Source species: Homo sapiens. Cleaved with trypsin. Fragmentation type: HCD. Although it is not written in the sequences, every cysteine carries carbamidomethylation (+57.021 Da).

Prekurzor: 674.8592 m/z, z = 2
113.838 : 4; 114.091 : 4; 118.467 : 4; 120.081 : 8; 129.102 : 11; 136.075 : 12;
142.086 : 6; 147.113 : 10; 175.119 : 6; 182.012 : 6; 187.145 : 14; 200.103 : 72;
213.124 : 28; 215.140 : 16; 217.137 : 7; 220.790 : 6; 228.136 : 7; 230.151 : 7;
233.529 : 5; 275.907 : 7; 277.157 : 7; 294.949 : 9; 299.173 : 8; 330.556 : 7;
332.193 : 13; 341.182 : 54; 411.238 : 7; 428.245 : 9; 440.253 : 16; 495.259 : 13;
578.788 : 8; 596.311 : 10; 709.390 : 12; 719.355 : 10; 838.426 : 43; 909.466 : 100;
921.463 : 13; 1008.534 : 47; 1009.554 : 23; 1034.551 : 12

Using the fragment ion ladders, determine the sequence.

Precursor m/z 674.8592 at 2+ works out to 1347.704 Da neutral mass.

Stepping through the y ions from the C-terminus, beginning from water plus a proton (19.018):
y1 147.113: +128.095 = K
y3 332.193: +185.080 = maybe A + N, or G + Q; order not shown
y4 495.259: +163.066 = Y
y5 596.311: +101.052 = T
y6 709.390: +113.079 = L/I
y7 838.426: +129.036 = E
y8 909.466: +71.040 = A
y9 1008.534: +99.068 = V
Final y -> MH+: 340.18 = a gap, left open

Stepping through the b ions from the N-terminus, beginning from a proton (1.007):
b1 142.086: +141.079 = V with the terminal +42.01
b2 213.124: +71.038 = A
b3 341.182: +128.058 = Q
b4 440.253: +99.071 = V

Partial sequence: (+42.01)-VAQVAELTY{185.080}K. Any L could be I.

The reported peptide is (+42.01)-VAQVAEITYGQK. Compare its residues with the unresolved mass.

185.080: GQ, 185.080 by calculation
Peptide mass: 1347.703 Da (calculated).

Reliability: 99%
Peaks accounted for:
ion	m/z
a1	114.091
y1-18	129.102
Y immonium	136.075
b1	142.086
y1	147.113
int. IT-28	187.145
int. AQ	200.103
b2	213.124
int. IT	215.140
int. QV	228.136
int. AQV	299.173
y3	332.193
b3	341.182
b4	440.253
y4	495.259
y5	596.311
y6	709.390
y7	838.426
y8	909.466
y9	1008.534